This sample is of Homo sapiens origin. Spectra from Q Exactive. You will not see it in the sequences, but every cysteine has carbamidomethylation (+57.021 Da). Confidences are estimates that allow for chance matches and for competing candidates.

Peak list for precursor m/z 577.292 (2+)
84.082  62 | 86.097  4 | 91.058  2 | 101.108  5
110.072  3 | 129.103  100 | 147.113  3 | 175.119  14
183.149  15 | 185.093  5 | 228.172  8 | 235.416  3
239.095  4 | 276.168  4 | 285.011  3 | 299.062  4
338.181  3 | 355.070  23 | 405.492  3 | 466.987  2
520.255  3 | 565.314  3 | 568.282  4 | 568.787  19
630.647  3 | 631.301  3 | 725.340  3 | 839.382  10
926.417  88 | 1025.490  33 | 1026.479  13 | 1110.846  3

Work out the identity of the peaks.
175.119 -> y1; 338.181 -> y2; 565.314 -> y4; 725.340 -> y5; 839.382 -> y6; 926.417 -> y7; 1025.490 -> y8; 228.172 -> b2; 101.108 -> a1; 568.282 -> precursor-H2O(2+); 568.787 -> precursor-NH3(2+); 84.082 -> imm(K-NH3); 86.097 -> imm(L/I); 1026.479 -> y8 iso1

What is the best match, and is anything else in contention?
KVSNCNLYR
Assignment confidence: very high

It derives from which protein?
Endoribonuclease Dicer (DICER1, Q9UPY3), residues 1350 to 1358.

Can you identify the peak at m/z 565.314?
That's y4 at m/z 565.314, in other words the last 4 residues (NLYR), charge 1+.